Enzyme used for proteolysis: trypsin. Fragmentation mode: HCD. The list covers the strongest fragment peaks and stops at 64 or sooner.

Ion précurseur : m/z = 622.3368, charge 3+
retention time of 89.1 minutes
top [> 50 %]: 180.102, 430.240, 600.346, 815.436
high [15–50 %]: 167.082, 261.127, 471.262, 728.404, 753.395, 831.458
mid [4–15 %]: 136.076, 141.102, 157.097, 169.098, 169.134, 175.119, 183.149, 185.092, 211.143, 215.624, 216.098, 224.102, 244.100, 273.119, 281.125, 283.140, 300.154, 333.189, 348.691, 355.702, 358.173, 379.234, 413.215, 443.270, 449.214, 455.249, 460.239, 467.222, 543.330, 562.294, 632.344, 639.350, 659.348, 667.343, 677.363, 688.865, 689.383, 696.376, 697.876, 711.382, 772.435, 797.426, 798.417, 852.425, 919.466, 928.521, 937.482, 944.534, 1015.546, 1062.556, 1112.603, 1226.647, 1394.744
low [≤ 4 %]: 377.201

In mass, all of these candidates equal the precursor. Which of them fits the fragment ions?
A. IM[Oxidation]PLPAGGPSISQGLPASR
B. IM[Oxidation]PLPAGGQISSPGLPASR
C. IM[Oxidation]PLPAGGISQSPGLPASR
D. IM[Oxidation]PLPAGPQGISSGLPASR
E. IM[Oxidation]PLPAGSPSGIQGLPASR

Option: A; peptide: IM[Oxidation]PLPAGGPSISQGLPASR. The matched b and y ions number 20 for A, 16 for B, 16 for C, 15 for D and 15 for E.

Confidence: 0.99
Peaks accounted for: 141.102 PA-CO internal; 157.097 PS-CO internal; 167.082 PS-H2O internal; 169.098 PA internal; 175.119 y1; 183.149 PL-CO internal; 185.092 PS internal; 211.143 PL internal; 215.624 y4++; 216.098 SQ internal; 261.127 b2; 273.119 SQG internal; 283.140 PAGG internal; 333.189 y3; 355.702 y7-H2O++; 379.234 PLPA internal; 413.215 y4-NH3; 430.240 y4; 443.270 a4; 467.222 PAGGPS internal; 471.262 b4; 543.330 y5; 600.346 y6; 639.350 b6; 688.865 y15-H2O++; 696.376 b7; 697.876 y15++; 711.382 y7-NH3; 728.404 y7; 753.395 b8; 797.426 y8-H2O; 798.417 y8-NH3; 815.436 y8; 919.466 b10-H2O; 928.521 y9; 937.482 b10; 1015.546 y10; 1112.603 y11; 1226.647 y13; 1394.744 y15